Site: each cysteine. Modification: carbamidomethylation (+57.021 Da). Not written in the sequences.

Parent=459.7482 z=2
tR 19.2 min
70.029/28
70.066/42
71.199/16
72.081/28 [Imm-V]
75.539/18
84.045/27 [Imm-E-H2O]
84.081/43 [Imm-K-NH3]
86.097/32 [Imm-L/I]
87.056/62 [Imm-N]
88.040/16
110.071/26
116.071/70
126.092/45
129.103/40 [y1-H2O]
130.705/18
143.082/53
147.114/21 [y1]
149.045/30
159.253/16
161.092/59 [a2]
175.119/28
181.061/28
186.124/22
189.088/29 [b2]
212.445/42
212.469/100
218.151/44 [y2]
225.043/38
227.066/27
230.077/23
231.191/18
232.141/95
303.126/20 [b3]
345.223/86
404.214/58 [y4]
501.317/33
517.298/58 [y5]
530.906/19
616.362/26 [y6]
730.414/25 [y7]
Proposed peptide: STNVLGEAK
Probability: 0.99
Formula: C38H67N11O15; Theoretical neutral mass: 917.4818 Da; Error: +0.0 ppm; Matched intensity: 38%; Bond coverage: 6 of 8; Protein match: Immunoglobulin G-binding protein A (spa, P38507); Taxon: Staphylococcus aureus; Precursor neutral mass: 917.482 Da

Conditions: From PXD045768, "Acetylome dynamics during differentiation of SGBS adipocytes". Source organism: Homo sapiens. Sample details: strain: SGBS; material: differentiating adipocytes (cells); treatment: adipogenic differentiation; extract: acetyl-lysine immunoaffinity enriched peptides. Protease used: trypsin. The mass spectrometer was Q Exactive HF.